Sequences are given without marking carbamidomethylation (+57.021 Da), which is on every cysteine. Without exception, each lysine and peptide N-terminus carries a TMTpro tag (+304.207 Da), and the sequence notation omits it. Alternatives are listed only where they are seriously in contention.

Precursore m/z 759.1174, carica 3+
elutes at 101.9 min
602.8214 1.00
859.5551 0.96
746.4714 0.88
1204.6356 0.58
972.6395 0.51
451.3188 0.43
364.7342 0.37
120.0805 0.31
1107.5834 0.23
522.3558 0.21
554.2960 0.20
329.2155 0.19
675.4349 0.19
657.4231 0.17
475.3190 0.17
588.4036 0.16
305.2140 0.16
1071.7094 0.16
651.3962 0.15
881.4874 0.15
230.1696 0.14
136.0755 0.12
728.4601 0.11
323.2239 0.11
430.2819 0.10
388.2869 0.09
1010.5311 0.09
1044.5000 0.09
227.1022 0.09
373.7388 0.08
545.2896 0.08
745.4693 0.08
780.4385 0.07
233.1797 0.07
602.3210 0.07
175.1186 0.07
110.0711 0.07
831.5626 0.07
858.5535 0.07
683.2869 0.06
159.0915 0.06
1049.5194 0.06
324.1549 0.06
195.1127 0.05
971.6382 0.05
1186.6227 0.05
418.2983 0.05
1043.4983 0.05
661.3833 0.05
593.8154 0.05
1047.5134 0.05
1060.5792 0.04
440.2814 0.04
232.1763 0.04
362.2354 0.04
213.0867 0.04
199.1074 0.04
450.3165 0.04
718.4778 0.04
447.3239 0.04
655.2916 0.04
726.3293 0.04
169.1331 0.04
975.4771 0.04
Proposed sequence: GIISALLVPPETEEAK [confident]
Monoisotopic mass: 2274.3332 Da
Precursor error: -1.2 ppm
Bond coverage: 15 of 15
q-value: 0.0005
Interpreted peaks: {"195.1127": "internal PP", "199.1074": "internal PE-CO", "227.1022": "internal PE", "305.2140": "intact tag", "324.1549": "internal PPE", "362.2354": "b1", "447.3239": "a2", "451.3188": "y1", "475.3190": "b2", "522.3558": "y2", "545.2896": "y7-H2O++", "554.2960": "y7++", "588.4036": "b3", "593.8154": "y8-H2O++", "602.8214": "y8++", "651.3962": "y3", "657.4231": "b4-H2O", "675.4349": "b4", "683.2869": "internal PPETEE", "718.4778": "a5", "728.4601": "b5-H2O", "746.4714": "b5", "780.4385": "y4", "831.5626": "a6", "859.5551": "b6", "881.4874": "y5", "972.6395": "b7", "1010.5311": "y6", "1071.7094": "b8", "1107.5834": "y7", "1186.6227": "y8-H2O", "1204.6356": "y8"}

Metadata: The material is from Homo sapiens. Digestion of the proteins employed trypsin. Which instrument and fragmentation? Orbitrap Exploris 480 and HCD.